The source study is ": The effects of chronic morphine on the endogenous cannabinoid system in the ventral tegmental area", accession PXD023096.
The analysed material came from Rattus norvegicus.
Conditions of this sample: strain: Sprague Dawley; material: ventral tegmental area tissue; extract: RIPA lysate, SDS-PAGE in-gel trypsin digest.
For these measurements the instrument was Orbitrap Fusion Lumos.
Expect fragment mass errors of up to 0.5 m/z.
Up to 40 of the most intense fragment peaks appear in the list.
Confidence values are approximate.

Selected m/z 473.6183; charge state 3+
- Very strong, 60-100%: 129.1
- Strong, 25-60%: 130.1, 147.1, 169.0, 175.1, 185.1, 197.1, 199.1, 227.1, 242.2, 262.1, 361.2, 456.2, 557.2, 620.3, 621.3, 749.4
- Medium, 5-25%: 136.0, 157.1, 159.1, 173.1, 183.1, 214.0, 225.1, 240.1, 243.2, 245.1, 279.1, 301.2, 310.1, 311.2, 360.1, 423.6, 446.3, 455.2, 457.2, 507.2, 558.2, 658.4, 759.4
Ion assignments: [(157.1, "y1-H2O"), (175.1, "y1"), (225.1, "b2-NH3"), (242.2, "b2"), (245.1, "y2-NH3"), (262.1, "y2"), (361.2, "y3"), (621.3, "y5")]
Best hit: LKGAILTTM[Oxidation]LVSR (99%)
PTMs: oxidation on M9
Calculated mass: 1417.8327 Da
Backbone bonds with an ion: 5 of 12
Taxon: Rattus norvegicus